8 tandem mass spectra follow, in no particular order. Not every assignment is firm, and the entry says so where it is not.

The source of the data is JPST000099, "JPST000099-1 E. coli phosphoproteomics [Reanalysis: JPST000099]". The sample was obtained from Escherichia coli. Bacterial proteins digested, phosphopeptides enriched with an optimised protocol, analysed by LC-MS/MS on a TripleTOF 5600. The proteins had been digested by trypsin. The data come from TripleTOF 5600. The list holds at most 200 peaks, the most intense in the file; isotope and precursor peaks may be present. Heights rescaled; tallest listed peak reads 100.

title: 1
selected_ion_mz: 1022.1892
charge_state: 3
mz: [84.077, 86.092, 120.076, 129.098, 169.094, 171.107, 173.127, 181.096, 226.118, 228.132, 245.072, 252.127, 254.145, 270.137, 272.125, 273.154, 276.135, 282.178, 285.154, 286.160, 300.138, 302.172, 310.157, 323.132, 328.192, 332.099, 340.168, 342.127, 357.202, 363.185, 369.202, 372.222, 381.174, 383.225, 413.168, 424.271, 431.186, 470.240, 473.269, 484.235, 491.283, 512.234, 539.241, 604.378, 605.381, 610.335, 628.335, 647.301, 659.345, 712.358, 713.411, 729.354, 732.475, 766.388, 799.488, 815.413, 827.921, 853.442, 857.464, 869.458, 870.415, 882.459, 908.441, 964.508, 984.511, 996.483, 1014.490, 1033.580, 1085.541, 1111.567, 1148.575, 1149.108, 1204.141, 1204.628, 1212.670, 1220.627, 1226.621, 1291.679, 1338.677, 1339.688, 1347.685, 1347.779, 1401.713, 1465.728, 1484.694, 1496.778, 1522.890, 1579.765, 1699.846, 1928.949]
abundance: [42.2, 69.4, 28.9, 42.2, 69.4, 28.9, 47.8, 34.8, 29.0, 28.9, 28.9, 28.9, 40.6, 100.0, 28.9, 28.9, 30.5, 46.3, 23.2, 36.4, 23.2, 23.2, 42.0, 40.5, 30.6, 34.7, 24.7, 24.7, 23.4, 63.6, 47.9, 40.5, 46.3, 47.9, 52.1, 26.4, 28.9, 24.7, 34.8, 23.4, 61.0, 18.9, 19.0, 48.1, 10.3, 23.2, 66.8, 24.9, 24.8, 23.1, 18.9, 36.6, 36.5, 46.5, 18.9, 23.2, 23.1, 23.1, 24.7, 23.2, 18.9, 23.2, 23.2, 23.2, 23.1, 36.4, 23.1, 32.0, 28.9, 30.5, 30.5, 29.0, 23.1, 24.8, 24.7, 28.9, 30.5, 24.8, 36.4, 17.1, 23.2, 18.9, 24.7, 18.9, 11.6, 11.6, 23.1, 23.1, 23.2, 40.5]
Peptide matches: no confident match

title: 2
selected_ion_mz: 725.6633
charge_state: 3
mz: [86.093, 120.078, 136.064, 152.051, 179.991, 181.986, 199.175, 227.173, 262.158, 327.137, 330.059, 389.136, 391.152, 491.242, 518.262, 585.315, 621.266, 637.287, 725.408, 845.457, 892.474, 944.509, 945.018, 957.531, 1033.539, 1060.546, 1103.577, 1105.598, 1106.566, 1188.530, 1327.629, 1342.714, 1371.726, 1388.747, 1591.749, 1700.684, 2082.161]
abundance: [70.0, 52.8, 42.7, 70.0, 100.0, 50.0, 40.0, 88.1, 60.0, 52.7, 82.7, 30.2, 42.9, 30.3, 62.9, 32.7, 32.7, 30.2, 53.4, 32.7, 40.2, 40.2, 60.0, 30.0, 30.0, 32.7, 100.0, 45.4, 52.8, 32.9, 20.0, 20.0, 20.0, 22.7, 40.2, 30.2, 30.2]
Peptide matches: unidentified

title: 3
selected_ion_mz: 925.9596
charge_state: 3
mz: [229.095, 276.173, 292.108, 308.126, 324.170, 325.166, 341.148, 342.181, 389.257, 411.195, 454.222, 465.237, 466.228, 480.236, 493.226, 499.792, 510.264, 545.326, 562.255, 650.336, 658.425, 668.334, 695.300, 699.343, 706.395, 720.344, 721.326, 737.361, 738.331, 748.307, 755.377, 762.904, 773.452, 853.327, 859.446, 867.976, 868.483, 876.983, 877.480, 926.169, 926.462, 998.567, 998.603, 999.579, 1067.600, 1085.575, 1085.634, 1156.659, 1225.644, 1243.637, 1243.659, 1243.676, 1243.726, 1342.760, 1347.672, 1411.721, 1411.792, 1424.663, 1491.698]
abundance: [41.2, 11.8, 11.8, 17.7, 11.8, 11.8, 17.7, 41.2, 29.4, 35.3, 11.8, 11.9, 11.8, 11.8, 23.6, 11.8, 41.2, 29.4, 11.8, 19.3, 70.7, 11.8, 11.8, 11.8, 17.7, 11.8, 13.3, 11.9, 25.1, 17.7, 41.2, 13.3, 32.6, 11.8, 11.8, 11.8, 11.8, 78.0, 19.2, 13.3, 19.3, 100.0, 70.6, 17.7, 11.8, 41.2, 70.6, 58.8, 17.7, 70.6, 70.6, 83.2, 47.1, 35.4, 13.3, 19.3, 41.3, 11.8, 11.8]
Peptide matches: no reliable match

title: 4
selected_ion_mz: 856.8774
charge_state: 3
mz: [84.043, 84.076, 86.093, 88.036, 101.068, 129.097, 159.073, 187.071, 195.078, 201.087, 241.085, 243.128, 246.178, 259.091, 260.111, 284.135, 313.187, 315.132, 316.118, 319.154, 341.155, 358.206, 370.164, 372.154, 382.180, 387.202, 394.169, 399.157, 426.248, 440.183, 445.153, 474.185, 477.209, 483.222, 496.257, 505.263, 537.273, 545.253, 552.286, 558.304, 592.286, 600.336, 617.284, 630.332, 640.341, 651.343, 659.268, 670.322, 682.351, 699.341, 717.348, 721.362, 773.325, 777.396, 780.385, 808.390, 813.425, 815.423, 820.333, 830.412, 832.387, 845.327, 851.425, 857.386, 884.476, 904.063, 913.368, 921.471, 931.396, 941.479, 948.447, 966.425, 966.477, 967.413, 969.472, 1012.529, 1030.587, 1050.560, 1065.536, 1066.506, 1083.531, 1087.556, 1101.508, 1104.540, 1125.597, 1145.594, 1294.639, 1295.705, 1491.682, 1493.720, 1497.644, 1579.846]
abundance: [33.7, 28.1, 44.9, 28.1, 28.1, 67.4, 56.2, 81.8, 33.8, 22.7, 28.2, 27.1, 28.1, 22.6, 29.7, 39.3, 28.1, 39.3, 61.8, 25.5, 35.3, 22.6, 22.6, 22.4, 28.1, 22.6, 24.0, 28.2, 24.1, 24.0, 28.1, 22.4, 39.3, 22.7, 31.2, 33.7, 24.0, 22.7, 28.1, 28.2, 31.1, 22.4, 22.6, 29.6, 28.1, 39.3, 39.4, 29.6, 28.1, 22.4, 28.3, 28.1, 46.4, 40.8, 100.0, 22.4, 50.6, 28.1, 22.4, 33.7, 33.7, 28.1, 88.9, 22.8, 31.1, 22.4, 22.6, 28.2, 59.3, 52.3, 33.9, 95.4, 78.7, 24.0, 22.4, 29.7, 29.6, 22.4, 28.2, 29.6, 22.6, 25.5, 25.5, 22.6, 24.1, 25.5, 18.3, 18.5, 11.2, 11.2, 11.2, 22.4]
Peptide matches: unassigned

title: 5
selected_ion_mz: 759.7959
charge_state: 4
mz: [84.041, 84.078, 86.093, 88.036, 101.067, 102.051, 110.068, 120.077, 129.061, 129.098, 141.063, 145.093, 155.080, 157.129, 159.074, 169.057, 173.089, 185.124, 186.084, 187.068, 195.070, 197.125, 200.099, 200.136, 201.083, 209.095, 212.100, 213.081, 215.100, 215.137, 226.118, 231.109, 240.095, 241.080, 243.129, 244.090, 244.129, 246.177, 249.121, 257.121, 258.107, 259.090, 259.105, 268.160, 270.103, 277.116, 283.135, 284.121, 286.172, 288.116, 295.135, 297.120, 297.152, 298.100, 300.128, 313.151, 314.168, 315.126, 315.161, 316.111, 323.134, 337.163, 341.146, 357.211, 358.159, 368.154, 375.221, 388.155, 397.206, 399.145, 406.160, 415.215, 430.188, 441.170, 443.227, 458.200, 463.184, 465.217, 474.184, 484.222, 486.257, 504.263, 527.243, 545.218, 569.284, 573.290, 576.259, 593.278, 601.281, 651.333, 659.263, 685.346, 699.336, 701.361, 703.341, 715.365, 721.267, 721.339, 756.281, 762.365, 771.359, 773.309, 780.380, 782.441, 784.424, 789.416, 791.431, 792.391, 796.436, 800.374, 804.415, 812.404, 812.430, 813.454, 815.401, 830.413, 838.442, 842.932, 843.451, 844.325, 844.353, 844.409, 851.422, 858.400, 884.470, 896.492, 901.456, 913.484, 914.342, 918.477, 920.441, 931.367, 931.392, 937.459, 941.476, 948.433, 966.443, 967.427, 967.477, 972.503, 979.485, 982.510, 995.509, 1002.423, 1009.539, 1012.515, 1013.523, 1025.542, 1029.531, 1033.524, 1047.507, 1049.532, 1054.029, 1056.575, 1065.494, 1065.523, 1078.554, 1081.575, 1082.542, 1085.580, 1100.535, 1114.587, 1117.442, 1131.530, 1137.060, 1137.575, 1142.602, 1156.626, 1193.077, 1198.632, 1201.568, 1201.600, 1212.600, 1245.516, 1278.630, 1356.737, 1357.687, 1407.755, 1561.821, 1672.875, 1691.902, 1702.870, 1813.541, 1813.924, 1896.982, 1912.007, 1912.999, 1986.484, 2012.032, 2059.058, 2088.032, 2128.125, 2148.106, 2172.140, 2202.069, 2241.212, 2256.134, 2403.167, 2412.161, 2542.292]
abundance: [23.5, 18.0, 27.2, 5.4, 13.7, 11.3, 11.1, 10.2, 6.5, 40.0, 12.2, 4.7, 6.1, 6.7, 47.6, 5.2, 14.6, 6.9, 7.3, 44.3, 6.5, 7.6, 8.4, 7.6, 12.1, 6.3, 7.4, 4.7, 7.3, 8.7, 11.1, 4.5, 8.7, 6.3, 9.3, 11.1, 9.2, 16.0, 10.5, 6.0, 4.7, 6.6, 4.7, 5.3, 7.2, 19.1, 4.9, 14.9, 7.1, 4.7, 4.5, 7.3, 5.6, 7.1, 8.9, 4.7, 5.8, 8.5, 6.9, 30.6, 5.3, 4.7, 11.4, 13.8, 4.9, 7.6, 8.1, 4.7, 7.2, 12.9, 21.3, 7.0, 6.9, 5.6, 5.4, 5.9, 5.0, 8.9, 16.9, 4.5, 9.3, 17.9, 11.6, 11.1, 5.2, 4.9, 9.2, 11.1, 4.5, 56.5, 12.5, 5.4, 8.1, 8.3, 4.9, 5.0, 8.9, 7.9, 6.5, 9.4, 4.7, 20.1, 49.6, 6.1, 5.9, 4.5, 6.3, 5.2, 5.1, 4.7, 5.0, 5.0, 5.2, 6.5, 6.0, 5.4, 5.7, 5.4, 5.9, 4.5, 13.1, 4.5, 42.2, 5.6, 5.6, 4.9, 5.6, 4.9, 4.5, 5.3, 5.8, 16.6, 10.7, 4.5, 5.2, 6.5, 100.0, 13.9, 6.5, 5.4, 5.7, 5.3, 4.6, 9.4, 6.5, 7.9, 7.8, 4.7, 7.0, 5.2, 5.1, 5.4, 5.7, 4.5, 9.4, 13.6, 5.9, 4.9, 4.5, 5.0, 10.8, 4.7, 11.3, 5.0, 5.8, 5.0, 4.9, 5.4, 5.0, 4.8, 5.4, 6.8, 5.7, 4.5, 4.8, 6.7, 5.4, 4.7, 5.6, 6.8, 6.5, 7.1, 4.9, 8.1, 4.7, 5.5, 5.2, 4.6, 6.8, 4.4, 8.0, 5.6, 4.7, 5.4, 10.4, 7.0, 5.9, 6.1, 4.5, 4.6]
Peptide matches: no reliable match

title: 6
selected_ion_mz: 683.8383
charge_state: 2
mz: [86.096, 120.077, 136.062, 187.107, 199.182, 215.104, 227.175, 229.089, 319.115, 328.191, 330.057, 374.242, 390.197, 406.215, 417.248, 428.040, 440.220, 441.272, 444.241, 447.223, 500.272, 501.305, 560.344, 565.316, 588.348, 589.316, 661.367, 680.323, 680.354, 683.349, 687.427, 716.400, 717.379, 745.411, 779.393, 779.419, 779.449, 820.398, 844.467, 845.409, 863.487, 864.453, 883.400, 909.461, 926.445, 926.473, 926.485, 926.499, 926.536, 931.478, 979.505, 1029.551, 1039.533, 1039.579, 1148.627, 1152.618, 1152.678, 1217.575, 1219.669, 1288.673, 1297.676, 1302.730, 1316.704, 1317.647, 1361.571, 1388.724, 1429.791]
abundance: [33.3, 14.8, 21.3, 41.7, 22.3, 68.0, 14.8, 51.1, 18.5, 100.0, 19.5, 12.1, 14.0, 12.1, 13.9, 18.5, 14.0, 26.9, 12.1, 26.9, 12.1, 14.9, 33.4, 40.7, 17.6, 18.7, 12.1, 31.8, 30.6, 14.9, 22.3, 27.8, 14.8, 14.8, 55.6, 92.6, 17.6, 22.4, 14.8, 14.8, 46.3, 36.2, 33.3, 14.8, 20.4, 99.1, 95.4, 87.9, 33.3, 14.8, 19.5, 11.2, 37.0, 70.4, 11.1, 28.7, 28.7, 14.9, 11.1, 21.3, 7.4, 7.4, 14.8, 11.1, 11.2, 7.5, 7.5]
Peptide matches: none found

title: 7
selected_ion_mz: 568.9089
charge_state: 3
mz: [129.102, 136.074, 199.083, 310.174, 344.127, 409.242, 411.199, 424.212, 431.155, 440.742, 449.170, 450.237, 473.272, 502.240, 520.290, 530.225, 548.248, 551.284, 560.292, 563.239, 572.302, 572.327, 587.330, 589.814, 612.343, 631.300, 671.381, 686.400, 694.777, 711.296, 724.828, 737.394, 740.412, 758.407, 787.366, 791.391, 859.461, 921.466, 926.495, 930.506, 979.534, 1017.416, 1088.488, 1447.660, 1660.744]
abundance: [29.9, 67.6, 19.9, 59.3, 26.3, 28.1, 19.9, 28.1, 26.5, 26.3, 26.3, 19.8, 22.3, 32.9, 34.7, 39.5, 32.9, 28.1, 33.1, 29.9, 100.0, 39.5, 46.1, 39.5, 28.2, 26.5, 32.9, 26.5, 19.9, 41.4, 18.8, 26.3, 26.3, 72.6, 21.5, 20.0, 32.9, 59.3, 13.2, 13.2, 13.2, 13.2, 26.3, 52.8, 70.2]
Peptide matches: unknown

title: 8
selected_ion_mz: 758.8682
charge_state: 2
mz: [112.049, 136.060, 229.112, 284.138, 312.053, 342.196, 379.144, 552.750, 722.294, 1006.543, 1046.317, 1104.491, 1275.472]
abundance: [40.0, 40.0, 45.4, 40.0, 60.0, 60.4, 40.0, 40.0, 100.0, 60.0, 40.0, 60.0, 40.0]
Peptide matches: {"DLLAPWVPDAPS(ph)R": "low, 45%"}
Fragment annotation:
- b3, 342.196
- y9^2+, 552.750
- y6, 722.294
- y9, 1104.491